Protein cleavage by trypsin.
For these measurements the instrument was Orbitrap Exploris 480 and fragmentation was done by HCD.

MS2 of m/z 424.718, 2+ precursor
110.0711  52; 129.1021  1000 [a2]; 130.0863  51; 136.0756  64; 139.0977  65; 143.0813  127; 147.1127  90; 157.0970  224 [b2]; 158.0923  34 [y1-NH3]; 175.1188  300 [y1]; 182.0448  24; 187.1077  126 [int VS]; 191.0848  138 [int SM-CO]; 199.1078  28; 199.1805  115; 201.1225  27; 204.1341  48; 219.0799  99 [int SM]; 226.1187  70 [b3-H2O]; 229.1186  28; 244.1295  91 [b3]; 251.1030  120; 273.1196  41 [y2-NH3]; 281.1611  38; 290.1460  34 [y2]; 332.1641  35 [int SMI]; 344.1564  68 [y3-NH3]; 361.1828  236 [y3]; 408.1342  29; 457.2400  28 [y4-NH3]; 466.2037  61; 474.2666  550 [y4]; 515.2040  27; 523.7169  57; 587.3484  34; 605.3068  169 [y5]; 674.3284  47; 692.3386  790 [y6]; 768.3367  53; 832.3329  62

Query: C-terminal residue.
Arginine (R).

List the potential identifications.
1. GVSMIADR (0.99)

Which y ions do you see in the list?
y1, y2, y3, y4, y5 and y6.

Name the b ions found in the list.
b2 and b3.